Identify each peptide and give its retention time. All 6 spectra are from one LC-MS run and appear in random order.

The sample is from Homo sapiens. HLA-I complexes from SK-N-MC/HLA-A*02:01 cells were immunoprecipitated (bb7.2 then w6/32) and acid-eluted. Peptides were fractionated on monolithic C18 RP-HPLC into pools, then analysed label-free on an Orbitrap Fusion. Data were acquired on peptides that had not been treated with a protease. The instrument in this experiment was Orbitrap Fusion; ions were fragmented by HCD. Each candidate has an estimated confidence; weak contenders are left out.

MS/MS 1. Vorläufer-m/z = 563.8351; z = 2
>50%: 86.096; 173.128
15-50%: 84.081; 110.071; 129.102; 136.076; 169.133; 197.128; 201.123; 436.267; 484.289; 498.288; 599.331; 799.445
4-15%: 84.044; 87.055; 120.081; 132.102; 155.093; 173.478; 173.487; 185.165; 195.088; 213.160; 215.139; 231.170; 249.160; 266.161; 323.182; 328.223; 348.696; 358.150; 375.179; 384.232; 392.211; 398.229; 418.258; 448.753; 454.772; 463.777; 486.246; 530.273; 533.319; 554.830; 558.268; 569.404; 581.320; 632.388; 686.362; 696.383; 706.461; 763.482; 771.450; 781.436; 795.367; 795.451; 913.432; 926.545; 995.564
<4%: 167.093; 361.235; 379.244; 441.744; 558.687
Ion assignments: K-NH3 immonium 84.081 | L/I immonium 86.096 | H immonium 110.071 | y1+ 132.102 | Y immonium 136.076 | int. GH-CO 167.093 | int. PV-CO 169.133 | a2+ 173.128 | int. GH 195.088 | int. PV 197.128 | b2+ 201.123 | y2-H2O+ 213.160 | y2+ 231.170 | int. HK 266.161 | int. GHK 323.182 | y3+ 328.223 | int. YGH 358.150 | int. HKL 379.244 | int. GHKL 436.267 | b8++ 448.753 | y8++ 463.777 | int. YGHK 486.246 | b9++ 498.288 | a5+ 530.273 | precursor-H2O++ 554.830 | b5+ 558.268 | y5+ 569.404 | b6+ 686.362 | y6+ 706.461 | y7+ 763.482 | a7+ 771.450 | b7-H2O+ 781.436 | b7+ 799.445 | y8+ 926.545 | b9+ 995.564
Possible peptides:
1. SLYGHKLPVI, almost certain, 99%
tR = 59.2 min

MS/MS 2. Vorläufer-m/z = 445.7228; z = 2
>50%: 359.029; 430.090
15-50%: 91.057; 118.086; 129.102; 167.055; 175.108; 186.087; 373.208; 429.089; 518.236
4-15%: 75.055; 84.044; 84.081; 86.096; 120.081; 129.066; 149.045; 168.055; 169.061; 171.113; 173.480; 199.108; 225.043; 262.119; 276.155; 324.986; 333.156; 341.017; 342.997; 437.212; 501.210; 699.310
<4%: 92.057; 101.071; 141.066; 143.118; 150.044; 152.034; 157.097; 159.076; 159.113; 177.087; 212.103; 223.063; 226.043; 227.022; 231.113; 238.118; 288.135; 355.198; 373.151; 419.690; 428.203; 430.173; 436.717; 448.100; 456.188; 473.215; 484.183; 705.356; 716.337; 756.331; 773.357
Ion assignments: Q-NH3 immonium 84.044 | Q immonium 101.071 | y1+ 118.086 | F immonium 120.081 | y2-H2O+ 157.097 | b2-NH3+ 169.061 | y2+ 175.108 | b2+ 186.087 | y3+ 276.155 | b3+ 333.156 | y4-H2O+ 355.198 | y4+ 373.208 | b4-NH3+ 430.173 | precursor-H2O++ 436.717 | precursor-NH3++ 437.212 | b5-NH3+ 501.210 | b5+ 518.236 | b7-NH3+ 699.310 | y7+ 705.356 | b7+ 716.337 | b8-NH3+ 756.331 | b8+ 773.357
Possible peptides:
1. GQFNAPTGV, almost certain, 99%
tR = 53.9 min

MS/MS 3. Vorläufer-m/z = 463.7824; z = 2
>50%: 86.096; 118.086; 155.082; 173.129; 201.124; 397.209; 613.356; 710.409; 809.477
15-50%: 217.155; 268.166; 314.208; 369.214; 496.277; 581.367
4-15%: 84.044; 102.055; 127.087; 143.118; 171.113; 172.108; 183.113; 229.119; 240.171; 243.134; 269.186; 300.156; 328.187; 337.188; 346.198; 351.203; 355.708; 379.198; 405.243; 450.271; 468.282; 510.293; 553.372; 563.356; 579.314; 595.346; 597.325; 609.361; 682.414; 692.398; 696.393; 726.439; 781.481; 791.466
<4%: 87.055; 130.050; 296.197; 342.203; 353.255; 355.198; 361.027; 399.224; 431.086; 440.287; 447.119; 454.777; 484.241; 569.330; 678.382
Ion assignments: E-H2O immonium 84.044 | L/I immonium 86.096 | E immonium 102.055 | y1+ 118.086 | int. PG-CO 127.087 | int. GL-CO 143.118 | int. PG 155.082 | int. GL 171.113 | a2+ 173.129 | b2-H2O+ 183.113 | b2+ 201.124 | y2+ 217.155 | int. EV 229.119 | int. LE 243.134 | int. LPG 268.166 | b3-H2O+ 296.197 | int. GLE 300.156 | b3+ 314.208 | y3-H2O+ 328.187 | int. LEV 342.203 | y3+ 346.198 | int. PGLE 397.209 | int. GLEV 399.224 | a5+ 440.287 | b5-H2O+ 450.271 | precursor-H2O++ 454.777 | b5+ 468.282 | int. PGLEV 496.277 | a6+ 553.372 | b6-H2O+ 563.356 | b6+ 581.367 | y6-H2O+ 595.346 | y6+ 613.356 | a7+ 682.414 | b7-H2O+ 692.398 | b7+ 710.409 | y7+ 726.439 | a8+ 781.481 | b8-H2O+ 791.466 | b8+ 809.477
Possible peptides:
1. SLLPGLEVV, almost certain, 99%
tR = 102.7 min

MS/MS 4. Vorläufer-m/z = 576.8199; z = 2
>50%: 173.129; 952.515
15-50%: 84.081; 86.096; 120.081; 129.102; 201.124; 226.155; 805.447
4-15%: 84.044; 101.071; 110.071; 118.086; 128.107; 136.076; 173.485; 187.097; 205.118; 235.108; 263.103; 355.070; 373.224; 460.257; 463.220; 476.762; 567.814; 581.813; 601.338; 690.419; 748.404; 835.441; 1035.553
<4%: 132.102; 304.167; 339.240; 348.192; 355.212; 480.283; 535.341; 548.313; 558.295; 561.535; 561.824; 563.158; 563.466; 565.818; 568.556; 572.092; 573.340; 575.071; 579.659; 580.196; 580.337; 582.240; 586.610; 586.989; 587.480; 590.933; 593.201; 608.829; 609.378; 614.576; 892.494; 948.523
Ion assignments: K-NH3 immonium 84.081 | L/I immonium 86.096 | y1+ 118.086 | F immonium 120.081 | a2+ 173.129 | b2+ 201.124 | y2+ 205.118 | int. PK 226.155 | int. FS 235.108 | int. FD 263.103 | int. LPK 339.240 | b3+ 348.192 | int. PKF 373.224 | int. PKFS 460.257 | b4+ 463.220 | y8++ 476.762 | y4+ 480.283 | b5-H2O+ 558.295 | precursor-H2O++ 567.814 | y6+ 690.419 | y7+ 805.447 | b8+ 948.523 | y8+ 952.515 | b9+ 1035.553
Possible peptides:
1. TVFDLPKFSV, almost certain, 99%
tR = 90.3 min

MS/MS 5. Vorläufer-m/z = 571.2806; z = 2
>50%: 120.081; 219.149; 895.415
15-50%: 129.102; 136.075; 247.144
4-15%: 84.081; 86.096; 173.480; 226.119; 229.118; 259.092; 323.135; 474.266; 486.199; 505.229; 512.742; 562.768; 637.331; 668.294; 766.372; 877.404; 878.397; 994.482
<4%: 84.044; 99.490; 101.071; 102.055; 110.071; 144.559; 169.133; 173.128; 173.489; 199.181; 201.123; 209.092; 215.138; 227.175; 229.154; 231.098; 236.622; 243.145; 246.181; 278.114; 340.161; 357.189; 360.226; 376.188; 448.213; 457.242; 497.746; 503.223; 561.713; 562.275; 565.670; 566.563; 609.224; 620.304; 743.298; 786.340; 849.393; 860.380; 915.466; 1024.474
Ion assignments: E-H2O immonium 84.044 | K-NH3 immonium 84.081 | E immonium 102.055 | F immonium 120.081 | Y immonium 136.075 | int. VE-CO 201.123 | a2+ 219.149 | int. VE 229.118 | y2-NH3+ 229.154 | int. EE-CO 231.098 | int. NK 243.145 | y2+ 246.181 | b2+ 247.144 | int. EE 259.092 | int. YN 278.114 | int. NNK 357.189 | y3+ 360.226 | b3+ 376.188 | y7++ 448.213 | y4-NH3+ 457.242 | y4+ 474.266 | y8++ 497.746 | b4+ 505.229 | b8++ 512.742 | precursor-H2O++ 562.275 | precursor-NH3++ 562.768 | y5-NH3+ 620.304 | y5+ 637.331 | b5+ 668.294 | y6+ 766.372 | y7-H2O+ 877.404 | y7-NH3+ 878.397 | y7+ 895.415 | y8+ 994.482 | b8+ 1024.474
Possible peptides:
1. FVEEYNNKV, almost certain, 99%
tR = 39.1 min

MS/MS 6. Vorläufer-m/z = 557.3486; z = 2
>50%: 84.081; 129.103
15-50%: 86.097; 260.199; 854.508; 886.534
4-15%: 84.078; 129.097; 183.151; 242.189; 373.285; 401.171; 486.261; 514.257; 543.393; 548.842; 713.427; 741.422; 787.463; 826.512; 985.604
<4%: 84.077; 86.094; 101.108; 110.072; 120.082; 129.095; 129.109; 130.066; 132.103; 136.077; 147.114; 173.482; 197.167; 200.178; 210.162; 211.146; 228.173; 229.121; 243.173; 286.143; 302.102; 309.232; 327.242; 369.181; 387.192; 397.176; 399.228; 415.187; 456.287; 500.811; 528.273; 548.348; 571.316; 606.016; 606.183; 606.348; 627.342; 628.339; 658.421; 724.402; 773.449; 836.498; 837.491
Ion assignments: K-NH3 immonium 84.081 | L/I immonium 86.097 | a1+ 101.108 | y1+ 132.103 | a2+ 200.178 | b2-H2O+ 210.162 | b2-NH3+ 211.146 | b2+ 228.173 | y2-H2O+ 242.189 | y2-NH3+ 243.173 | y2+ 260.199 | int. DGI 286.143 | int. EDG 302.102 | b3-H2O+ 309.232 | b3+ 327.242 | y3+ 373.285 | int. DGIL 399.228 | int. VEDG 401.171 | int. EDGI 415.187 | b4+ 456.287 | y5+ 543.393 | precursor-H2O++ 548.348 | precursor-NH3++ 548.842 | b5+ 571.316 | b6+ 628.339 | y6+ 658.421 | a7+ 713.427 | b7-NH3+ 724.402 | b7+ 741.422 | y7+ 787.463 | a8+ 826.512 | b8-H2O+ 836.498 | b8+ 854.508 | y8+ 886.534 | y9+ 985.604
Possible peptides:
1. KVVEDGILKL, almost certain, 99%
tR = 58.1 min